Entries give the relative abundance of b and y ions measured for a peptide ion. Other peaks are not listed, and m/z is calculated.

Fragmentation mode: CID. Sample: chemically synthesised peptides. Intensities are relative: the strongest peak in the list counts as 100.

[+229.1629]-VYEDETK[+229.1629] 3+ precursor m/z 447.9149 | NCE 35
'477.323','100'[y2] '376.276','86'[y1] '492.302','67'[b2] '425.721','58'[y5++] '621.345','36'[b3] '606.366','28'[y3] '721.393','13'[y4] '361.200','10'[y4++]
'736.371','10'[b4] '303.687','5'[y3++] '507.253','4'[y6++] '239.165','3'[y2++] '188.642','2'[y1++] '329.239','2'[b1] '850.436','2'[y5]

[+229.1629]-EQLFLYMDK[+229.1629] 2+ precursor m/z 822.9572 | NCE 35
'376.276','100'[y1] '1269.639','55'[b8] '747.424','44'[b4] '359.213','43'[b1] '1045.559','35'[y6] '785.406','34'[y4] '860.508','34'[b5] '600.355','28'[b3]
'898.491','28'[y5] '491.303','24'[y2] '1286.702','22'[y8] '487.271','20'[b2] '1023.571','20'[b6] '622.343','18'[y3] '1154.612','16'[b7] '523.283','10'[y6++]
'1158.643','10'[y7] '643.854','6'[y8++] '449.749','1'[y5++]

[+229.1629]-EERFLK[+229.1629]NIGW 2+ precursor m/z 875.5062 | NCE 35
'696.404','100'[y9++] '773.461','74'[b9++] '688.409','54'[b7++] '631.387','41'[b6++] '744.951','40'[b8++] '846.503','29'[y5] '1106.656','13'[y7] '904.509','10'[b5]
'644.357','8'[b3] '959.588','8'[y6] '791.425','7'[b4] '1262.757','7'[y8] '359.213','6'[b1] '488.255','6'[b2] '1391.800','6'[y9] '1261.767','3'[b6]
'1375.810','3'[b7] '489.246','1'[y4]